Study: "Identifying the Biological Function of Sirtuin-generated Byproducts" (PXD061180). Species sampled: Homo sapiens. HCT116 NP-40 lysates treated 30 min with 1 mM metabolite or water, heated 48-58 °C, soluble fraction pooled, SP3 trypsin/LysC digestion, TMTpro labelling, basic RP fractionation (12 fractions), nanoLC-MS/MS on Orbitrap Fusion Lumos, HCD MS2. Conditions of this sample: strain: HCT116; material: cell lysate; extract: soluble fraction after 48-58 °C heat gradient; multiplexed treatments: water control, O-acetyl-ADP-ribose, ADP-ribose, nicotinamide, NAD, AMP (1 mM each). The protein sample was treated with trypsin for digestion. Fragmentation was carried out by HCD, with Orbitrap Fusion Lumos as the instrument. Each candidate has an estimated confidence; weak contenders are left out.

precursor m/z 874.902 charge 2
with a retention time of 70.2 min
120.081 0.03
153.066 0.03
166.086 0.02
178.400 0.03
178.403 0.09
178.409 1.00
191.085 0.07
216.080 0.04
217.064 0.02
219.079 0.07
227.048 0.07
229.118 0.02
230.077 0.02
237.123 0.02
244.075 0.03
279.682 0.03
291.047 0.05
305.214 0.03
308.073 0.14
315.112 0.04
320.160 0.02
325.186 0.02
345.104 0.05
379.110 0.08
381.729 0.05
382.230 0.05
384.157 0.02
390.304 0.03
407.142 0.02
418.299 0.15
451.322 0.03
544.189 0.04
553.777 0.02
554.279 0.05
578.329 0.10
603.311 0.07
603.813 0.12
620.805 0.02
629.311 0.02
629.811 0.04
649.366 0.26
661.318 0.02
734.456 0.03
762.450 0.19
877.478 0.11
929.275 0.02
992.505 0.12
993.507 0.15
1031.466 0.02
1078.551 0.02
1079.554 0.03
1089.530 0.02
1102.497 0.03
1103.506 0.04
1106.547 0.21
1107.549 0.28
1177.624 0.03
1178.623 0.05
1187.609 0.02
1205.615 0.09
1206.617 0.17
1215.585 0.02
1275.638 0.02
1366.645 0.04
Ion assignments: 166.086 y1 +F; 237.123 y2 +A; 384.157 y3 +M(+15.99); 544.189 y4 +C(+57.02); 418.299 b1 +(+304.21)-I; 578.329 b2 +C(+57.02); 649.366 b3 +A; 762.450 b4 +L; 877.478 b5 +D; 992.505 b6 +D; 1106.547 b7 +N; 1205.615 b8 +V; 320.160 y3-CH4SO; 1089.530 b7-NH3; 1187.609 b8-H2O; 390.304 a1; 734.456 a4; 1078.551 a7; 1177.624 a8; 345.104 int DDN; 379.110 int C(+57.02)M(+15.99)A; 407.142 int VC(+57.02)M(+15.99); 120.081 imm(F); 305.214 whole tag; 1107.549 b7 iso1
Assignment: (+304.21)-IC(+57.02)ALDDNVC(+57.02)M(+15.99)AF
Confidence: very strong, 99%
Modified residues: a TMTpro tag on the N-terminus, carbamidomethylation on C2, carbamidomethylation on C9 and oxidation on M10 | Molecular formula: C67[13C]7H118N16[15N]2O24S3 | Calculated monoisotopic mass: 1747.7904 Da | Explained intensity: 41% | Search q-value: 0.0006 | Taxon: Homo sapiens | Observed mass: 1747.789 Da